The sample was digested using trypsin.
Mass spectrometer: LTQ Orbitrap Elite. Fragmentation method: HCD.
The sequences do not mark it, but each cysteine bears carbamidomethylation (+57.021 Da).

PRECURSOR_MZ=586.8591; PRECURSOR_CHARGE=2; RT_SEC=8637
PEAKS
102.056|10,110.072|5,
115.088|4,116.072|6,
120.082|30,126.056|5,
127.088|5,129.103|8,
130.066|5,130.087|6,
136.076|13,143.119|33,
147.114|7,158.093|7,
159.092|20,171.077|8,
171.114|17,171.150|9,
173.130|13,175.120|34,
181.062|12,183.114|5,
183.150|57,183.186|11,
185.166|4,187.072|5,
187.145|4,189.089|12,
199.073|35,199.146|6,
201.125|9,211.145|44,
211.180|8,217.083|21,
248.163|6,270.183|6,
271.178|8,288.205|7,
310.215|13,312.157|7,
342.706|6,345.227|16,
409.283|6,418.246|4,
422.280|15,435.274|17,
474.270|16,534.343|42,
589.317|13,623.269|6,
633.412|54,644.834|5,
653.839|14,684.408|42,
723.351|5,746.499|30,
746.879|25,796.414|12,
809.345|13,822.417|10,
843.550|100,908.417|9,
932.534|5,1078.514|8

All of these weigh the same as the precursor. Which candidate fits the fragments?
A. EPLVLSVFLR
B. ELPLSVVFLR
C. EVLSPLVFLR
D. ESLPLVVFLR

It is D, ESLPLVVFLR. Matched b and y ions: 4 for A, 5 for B, 4 for C and 9 for D.

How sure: 99%
Fragment matches: y1 175.120, y2 288.205, y3 435.274, y4 534.343, y5 633.412, y6 746.499, y7 843.550, y7^2+ 422.280, b2 217.083, y1-17 158.093, y2-17 271.178, y3-17 418.246, b2-18 199.073, b3-18 312.157, a1 102.056, a2 189.089, int(VV-28) 171.150, int(SL-28) 173.130, int(SL-18) 183.114, int(LP-28) 183.150, int(VV) 199.146, int(SL) 201.125, int(LP) 211.145, int(PLV) 310.215, int(PLVV) 409.283, imm. F 120.082